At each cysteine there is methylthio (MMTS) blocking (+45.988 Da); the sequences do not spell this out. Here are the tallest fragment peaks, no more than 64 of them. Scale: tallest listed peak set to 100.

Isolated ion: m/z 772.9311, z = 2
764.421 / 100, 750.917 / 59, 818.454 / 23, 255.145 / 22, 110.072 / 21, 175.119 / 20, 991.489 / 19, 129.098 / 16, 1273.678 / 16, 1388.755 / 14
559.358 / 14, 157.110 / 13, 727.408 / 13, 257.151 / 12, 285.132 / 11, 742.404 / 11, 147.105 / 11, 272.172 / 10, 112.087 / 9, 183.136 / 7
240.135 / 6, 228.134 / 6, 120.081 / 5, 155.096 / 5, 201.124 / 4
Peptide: RAVSYLQPSGLTPR
Certainty: 0.90
PTMs: none; Mass error: +0.4 ppm; Matched intensity: 50%; Neutral mass: 1543.848 Da; Residues whose order the peaks leave open: A2-Q7, P8-T12
Ions assigned: 175.119 [y1]; 272.172 [y2]; 727.408 [y7]; 1388.755 [y13]; 818.454 [b7]; 157.110 [y1-H2O]; 255.145 [y2-NH3]; 764.421 [parent-NH3^2+]; 112.087 [R-NH3 immonium]

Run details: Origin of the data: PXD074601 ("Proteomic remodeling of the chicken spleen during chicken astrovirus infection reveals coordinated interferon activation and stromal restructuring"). The sample under study is from Gallus gallus. Experimental condition: strain: specific-pathogen-free White Leghorn; material: spleen; time: 4 days post-infection. Digestion: trypsin. MS/MS acquired on Q Exactive.